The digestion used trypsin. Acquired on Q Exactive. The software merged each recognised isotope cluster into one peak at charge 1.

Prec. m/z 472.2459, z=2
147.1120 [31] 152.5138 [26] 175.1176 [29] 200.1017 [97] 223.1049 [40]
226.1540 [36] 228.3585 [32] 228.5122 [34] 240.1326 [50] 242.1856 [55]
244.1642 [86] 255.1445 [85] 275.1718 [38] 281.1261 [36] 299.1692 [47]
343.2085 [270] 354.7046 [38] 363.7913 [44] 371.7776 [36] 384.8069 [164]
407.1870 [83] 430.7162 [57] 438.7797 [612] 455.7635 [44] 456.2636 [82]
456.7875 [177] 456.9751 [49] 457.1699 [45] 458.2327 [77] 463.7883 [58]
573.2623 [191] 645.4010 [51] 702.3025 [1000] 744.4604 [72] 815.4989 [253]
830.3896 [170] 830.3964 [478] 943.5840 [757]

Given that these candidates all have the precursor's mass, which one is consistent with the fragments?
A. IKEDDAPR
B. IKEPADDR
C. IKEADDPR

A, peptide IKEDDAPR.

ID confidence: 99%
Annotation: y(6) 702.3025, y(7) 830.3964, y(3) 343.2085, y(5) 573.2623, y(2)-NH3 255.1445, y(7)-NH3 2+ 407.1870, y(4) 458.2327, b(2) 242.1856, y(1) 175.1176